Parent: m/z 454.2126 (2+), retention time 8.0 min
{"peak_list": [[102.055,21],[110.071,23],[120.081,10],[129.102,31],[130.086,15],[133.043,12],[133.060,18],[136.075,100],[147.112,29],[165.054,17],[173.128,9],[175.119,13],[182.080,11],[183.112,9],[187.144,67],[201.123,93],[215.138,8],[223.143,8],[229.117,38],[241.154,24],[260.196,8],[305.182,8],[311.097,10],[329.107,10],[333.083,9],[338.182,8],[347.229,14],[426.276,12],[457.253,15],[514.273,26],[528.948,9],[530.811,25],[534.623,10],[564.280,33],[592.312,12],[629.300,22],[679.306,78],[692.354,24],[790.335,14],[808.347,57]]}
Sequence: VEDGC(cam)SIK
Est. probability: 99%
Modified residues: carbamidomethylation on C5
Elemental formula: C36H62N10O15S
Monoisotopic mass: 906.4117 Da
Error: -1.1 ppm
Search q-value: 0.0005
Identified fragments: imm. E (102.055); y1-H2O+ (129.102); y1-NH3+ (130.086); imm. C(cam) (133.043); y1+ (147.112); a2+ (201.123); b2+ (229.117); y2+ (260.196); int DGC(cam) (333.083); y3+ (347.229); y5+ (564.280); y6+ (679.306); y7-H2O+ (790.335); y7+ (808.347)

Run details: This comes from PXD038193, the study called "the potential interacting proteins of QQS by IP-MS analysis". Organism: Arabidopsis thaliana. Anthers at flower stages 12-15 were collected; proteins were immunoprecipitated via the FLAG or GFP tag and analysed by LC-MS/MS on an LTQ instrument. Sample conditions: material: anthers; time: flower stage 12-15; genotype: wild type; extract: anti-FLAG immunoprecipitation. The digestion used trypsin. The fragmentation method was HCD, and the measurements were made on LTQ.